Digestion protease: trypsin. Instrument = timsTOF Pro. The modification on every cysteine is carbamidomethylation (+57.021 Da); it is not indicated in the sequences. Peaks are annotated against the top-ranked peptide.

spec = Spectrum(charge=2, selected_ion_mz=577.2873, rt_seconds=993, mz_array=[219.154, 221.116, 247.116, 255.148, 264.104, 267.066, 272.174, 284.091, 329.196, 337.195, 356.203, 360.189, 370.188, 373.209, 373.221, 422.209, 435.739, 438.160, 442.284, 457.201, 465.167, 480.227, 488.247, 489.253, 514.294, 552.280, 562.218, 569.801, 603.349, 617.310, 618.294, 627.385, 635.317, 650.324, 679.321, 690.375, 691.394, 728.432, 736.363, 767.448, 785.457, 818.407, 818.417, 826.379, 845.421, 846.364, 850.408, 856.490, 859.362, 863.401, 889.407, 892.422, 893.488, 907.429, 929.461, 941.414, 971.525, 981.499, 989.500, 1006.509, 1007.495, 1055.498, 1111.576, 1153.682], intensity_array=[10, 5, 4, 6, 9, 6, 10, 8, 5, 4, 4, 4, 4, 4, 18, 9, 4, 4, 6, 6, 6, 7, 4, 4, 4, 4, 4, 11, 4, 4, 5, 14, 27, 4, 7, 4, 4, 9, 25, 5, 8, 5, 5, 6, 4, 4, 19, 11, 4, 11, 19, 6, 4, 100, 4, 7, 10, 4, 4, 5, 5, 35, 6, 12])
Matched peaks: y2 +PR (272.174); y3 +T (373.221); y4 +D (488.247); y5 +F (635.317); y6 +T (736.363); y7 +N (850.408); y8 +G (907.429); y9 +V (1006.509); y2-NH3 (255.148); y5-H2O (617.310); y5-NH3 (618.294); y8-H2O (889.407)
Putative peptide: FVGNTFDTPR
Match confidence: 99%
Also possible: n/a
Modified residues: none
Precursor mass error: +3.2 ppm
Cleavages seen: 8 of 9
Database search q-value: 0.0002
Observed mass: 1152.560 Da
Order not shown by the fragments: P9-R10